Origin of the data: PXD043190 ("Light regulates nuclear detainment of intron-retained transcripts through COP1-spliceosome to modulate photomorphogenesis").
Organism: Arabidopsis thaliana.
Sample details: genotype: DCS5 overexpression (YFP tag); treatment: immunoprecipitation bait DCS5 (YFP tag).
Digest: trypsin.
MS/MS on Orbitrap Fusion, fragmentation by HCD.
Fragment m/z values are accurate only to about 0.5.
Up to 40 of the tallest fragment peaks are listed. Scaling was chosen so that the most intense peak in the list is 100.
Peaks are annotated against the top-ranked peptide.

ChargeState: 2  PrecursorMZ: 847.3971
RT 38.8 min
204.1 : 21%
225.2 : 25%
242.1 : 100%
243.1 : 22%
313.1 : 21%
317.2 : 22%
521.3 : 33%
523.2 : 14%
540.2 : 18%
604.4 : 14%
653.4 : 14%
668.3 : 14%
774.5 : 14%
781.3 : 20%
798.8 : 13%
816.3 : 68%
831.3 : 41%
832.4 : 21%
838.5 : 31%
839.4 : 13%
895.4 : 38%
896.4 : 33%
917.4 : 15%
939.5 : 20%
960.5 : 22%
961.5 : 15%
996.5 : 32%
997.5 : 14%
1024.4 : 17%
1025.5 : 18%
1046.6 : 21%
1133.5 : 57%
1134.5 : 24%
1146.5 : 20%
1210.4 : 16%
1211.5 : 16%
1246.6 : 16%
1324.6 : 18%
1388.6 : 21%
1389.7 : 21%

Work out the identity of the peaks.
| m/z | ion |
|---|---|
| 204.1 | y2 |
| 225.2 | b2-NH3 |
| 242.1 | b2 |
| 313.1 | b3 |
| 317.2 | y3 |
| 521.3 | y5 |
| 523.2 | b6-H2O |
| 653.4 | b7-NH3 |
| 668.3 | y6 |
| 781.3 | y7 or b8-H2O |
| 895.4 | y9 |
| 1024.4 | y10 |
| 1210.4 | y12 |
| 1324.6 | y13 |

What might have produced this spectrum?
LQAGNGEEGGLM(ox)GM(ox)LGK
Certainty: 99%
Other contenders: none

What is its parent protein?
Metacaspase-4 (AMC4, O64517), residues 277 to 293; number of other genes with the same peptide: 1.

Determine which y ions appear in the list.
y2, y3, y5, y6, y9, y10, y12 and y13.

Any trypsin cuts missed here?
No site was missed.

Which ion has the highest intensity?
m/z: 242.1 | Ion: b2 | Description: the first 2 residues (LQ), charge 1+